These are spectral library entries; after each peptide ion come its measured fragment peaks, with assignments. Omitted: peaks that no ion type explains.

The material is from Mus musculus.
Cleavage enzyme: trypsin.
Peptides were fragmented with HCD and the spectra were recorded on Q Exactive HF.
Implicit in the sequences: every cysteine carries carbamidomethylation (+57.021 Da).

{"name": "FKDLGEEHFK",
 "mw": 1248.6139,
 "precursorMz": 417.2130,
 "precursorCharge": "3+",
 "mz": [110.0718,120.0812,129.1026,130.0866,147.1132,244.1292,271.6402,276.1709,294.1815,391.1970,414.1769,431.2403,453.1730,542.2749,560.2841,728.3371,746.3484,859.4330,974.4611],
 "i": [28,100,90,12,11,4,2,5,14,4,5,5,6,6,4,3,18,3,3],
 "ion": ["imm. H","imm. F","y1-H2O","y1-NH3","y1","b4-NH3 2+","y4-H2O 2+","b2","y2","b3","int EHF","y3","int GEEH","y4-H2O","y4","y6-H2O","y6","y7","y8"]}
Reliability: 99%